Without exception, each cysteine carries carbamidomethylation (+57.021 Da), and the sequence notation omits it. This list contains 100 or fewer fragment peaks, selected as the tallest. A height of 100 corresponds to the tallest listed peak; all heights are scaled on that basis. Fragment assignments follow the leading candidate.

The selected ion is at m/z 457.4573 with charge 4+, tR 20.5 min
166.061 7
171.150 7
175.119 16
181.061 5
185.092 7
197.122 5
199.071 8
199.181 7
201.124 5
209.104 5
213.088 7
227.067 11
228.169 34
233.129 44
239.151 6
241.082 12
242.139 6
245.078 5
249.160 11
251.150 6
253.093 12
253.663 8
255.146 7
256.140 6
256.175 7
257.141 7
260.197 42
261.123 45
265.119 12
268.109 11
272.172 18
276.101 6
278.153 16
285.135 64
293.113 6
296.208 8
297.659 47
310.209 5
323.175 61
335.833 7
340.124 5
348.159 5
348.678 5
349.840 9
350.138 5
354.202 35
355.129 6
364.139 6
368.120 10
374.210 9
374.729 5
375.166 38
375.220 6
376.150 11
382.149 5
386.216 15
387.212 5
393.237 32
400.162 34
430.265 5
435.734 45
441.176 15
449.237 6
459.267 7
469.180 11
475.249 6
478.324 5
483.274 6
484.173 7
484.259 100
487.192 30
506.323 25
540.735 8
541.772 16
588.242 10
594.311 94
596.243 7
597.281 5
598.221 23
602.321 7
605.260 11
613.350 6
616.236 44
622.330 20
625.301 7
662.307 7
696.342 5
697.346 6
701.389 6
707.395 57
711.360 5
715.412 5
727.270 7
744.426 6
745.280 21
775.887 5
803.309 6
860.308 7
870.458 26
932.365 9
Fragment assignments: 175.119 is y(1), 272.172 is y(2), 386.216 is y(3), 594.311 is y(5), 297.659 is y(5) 2+, 707.395 is y(6), 354.202 is y(6) 2+, 870.458 is y(7), 435.734 is y(7) 2+, 484.259 is y(8) 2+, 323.175 is y(8) 3+, 541.772 is y(9) 2+, 285.135 is b(2), 400.162 is b(3), 487.192 is b(4), 616.236 is b(5), 745.280 is b(6), 860.308 is b(7), 255.146 is y(2)-NH3, 662.307 is y(11)-NH3 2+, 382.149 is b(3)-H2O, 469.180 is b(4)-H2O, 598.221 is b(5)-H2O, 727.270 is b(6)-H2O, 364.139 is b(6)-H2O 2+, 257.141 is a(2), 588.242 is a(5), 185.092 is int(DP-CO), 209.104 is int(HA), 213.088 is int(DP), 227.067 is int(ED-H2O), 233.129 is int(PY-CO), 245.078 is int(ED), 251.150 is int(LH), 253.093 is int(HD), 261.123 is int(PY), 340.124 is int(HDS), 374.210 is int(PYL), 376.150 is int(DPY), 696.342 is int(PYLHAN)
Proposed peptide: FHDSEEDPYLHANPR
P(correct): 0.99
Mods: none; Elemental formula: C80H111N23O27; Calculated mass: 1825.8020 Da; Backbone bonds with an ion: 12 of 14; Measured neutral mass: 1825.800 Da

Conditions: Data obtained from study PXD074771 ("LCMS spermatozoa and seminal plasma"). Origin (species): Equus caballus. The sample: material: seminal plasma. Protease used: trypsin. Fragmentation: HCD; instrument: Q Exactive HF.